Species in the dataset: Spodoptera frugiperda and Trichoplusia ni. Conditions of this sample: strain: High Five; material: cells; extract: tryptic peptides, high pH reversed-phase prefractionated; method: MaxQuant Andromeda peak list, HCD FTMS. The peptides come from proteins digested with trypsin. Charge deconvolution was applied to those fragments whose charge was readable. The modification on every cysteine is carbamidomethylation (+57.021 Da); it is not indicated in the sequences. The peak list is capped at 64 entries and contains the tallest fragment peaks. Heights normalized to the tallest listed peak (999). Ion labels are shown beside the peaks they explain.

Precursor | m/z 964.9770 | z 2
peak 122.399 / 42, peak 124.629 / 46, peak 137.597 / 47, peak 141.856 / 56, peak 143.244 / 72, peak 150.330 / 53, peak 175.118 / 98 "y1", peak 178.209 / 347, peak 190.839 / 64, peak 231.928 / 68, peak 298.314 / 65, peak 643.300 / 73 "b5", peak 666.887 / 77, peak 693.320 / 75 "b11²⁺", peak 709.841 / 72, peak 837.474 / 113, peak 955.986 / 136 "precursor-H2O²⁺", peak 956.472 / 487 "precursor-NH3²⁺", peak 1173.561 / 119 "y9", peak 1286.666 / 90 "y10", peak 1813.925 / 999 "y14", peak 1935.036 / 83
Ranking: {"DRIEELHEEYAQLQR": "probable"}
Modifications: none
Monoisotopic mass: 1927.9388 Da
Explained intensity: 63%
Backbone bonds with an ion: 5 of 14
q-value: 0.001
Measured neutral mass: 1927.939 Da
Residues the ladder does not order: R2-E5, H7-A11, Q12-Q14